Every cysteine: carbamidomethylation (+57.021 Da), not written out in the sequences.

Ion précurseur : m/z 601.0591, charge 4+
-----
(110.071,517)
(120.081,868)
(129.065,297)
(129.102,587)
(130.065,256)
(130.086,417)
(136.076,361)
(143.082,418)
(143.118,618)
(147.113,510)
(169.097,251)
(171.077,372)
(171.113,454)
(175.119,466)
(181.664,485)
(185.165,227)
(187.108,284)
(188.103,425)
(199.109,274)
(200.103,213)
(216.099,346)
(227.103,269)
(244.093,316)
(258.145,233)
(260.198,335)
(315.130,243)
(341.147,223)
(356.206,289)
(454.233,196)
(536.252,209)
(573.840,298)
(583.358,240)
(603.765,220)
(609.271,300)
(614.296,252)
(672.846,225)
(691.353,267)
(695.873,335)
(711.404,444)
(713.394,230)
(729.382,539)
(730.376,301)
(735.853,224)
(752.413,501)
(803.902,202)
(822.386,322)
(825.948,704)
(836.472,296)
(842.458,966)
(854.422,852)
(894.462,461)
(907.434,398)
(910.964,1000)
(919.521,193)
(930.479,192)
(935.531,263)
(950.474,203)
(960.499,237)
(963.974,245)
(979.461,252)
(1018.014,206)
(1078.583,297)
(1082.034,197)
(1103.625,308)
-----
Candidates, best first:
1. NTPETAHFLDEARPTYAGGLLK (90%)
Elemental formula: C107H165N29O34
Precursor mass error: -0.0 ppm
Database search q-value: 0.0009
Protein: Probable methyltransferase/methylase (Rv0567, O53764)
Location: 80-101
Organism: Mycobacterium tuberculosis
Neutral mass: 2400.207 Da
Stretches of unproven order: N1-T2, P3-H7, D10-E11, A12-R13, P14-L20
What each peak is: 110.071 -> imm(H); 120.081 -> imm(F); 129.102 -> y1-H2O; 130.086 -> y1-NH3; 136.076 -> imm(Y); 147.113 -> y1; 188.103 -> a2; 216.099 -> b2; 260.198 -> y2; 573.840 -> y11^2+; 695.873 -> y13^2+; 729.382 -> y20^3+; 752.413 -> y14^2+; 825.948 -> y15^2+; 919.521 -> y9

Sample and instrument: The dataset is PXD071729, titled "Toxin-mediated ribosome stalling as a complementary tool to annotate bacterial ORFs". Organism(s): Mycobacterium tuberculosis H37Rv. The proteins had been digested by trypsin. Spectra were acquired on Orbitrap Eclipse.